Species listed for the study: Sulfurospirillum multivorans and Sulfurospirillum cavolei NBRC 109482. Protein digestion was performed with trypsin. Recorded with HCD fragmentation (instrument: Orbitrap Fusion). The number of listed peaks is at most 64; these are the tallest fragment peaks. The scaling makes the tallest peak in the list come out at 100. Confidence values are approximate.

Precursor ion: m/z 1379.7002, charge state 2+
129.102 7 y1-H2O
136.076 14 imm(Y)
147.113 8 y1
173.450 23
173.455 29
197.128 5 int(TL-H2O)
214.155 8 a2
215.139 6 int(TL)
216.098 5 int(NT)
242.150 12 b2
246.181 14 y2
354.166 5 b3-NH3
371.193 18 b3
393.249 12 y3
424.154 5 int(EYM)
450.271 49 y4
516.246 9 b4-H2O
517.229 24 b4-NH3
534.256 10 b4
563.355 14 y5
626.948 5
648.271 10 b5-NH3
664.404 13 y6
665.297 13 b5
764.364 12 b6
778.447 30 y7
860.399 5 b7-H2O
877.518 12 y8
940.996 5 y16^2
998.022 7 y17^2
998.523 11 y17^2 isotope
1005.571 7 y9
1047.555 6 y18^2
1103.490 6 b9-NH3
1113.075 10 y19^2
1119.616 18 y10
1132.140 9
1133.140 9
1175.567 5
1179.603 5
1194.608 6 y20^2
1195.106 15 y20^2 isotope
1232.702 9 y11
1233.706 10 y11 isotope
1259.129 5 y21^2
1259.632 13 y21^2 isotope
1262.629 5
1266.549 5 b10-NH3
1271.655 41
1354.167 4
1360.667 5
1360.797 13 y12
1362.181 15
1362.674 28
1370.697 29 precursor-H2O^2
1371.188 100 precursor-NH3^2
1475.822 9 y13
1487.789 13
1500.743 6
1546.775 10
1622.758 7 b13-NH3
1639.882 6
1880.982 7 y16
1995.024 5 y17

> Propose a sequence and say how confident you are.
1. QLEYMVNNQYDKLNQVNTLGFVK (prob. 99%)

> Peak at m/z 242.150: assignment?
That's b2 at m/z 242.150, in other words the first 2 residues (QL), charge 1+.

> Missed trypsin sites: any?
The sequence shows 1: after K12.

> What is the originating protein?
Membrane protein (SMUL_0227, A0AA86AJQ4, Sulfurospirillum multivorans), residues 26 to 48.

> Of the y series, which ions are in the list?
y1, y2, y3, y4, y5, y6, y7, y8, y9, y10, y11, y12, y13, y16, y17, y18, y19, y20 and y21.